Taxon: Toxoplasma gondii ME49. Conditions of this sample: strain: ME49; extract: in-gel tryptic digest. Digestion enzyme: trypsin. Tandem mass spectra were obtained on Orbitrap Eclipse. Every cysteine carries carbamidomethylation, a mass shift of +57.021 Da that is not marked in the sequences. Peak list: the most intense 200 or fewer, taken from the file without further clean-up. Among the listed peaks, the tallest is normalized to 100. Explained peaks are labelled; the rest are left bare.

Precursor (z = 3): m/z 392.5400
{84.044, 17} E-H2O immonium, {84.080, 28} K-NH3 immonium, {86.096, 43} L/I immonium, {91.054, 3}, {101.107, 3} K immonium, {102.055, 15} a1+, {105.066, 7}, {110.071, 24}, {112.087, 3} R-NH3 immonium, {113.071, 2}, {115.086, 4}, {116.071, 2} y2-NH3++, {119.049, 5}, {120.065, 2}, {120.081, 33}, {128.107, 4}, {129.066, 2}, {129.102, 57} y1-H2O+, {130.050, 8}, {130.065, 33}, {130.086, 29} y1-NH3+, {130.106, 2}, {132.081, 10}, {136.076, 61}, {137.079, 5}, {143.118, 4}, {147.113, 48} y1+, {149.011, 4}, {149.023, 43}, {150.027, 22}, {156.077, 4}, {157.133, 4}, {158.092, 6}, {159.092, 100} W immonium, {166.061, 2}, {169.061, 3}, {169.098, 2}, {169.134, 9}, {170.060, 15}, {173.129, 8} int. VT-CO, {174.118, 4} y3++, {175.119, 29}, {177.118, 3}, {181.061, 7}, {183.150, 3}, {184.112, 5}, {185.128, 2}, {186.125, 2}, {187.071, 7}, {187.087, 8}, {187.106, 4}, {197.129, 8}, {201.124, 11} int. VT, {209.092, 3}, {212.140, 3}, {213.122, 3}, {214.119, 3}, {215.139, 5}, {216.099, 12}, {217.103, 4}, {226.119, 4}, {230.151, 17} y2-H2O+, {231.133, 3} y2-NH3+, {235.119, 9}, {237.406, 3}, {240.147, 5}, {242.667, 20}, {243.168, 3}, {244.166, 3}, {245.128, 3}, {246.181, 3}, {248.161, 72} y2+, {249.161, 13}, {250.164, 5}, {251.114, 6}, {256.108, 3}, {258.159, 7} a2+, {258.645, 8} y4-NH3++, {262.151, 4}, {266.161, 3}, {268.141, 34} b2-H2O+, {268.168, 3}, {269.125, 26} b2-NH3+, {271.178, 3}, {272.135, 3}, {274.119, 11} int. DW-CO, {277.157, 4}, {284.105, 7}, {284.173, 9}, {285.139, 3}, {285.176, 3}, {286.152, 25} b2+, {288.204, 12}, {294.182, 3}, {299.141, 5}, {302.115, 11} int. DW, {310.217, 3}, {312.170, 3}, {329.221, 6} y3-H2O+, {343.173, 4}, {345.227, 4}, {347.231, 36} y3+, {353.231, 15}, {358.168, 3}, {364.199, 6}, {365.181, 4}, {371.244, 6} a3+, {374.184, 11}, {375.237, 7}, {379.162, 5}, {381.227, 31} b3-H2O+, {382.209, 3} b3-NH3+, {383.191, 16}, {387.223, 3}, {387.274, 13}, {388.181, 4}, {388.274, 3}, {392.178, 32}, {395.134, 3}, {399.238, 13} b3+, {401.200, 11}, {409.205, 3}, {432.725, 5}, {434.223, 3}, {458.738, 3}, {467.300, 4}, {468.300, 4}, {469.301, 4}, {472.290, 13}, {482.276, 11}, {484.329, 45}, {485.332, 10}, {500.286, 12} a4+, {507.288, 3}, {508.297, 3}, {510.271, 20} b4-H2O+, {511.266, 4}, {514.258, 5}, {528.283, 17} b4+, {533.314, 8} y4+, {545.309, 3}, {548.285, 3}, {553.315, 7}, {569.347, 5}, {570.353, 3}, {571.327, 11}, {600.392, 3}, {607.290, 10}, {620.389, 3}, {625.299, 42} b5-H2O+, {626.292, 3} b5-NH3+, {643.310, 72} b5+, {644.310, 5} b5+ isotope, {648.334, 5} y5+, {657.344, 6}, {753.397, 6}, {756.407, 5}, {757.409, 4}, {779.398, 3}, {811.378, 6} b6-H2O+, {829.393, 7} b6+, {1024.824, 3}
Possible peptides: {"ERLEDWVTK": "99%"}
Elemental formula: C52H82N14O17; Precursor mass error: -0.1 ppm; Explained intensity: 49%; Cleavages seen: 7 of 8; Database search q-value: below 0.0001; Precursor neutral mass: 1174.598 Da; Order taken from the database: E1-R2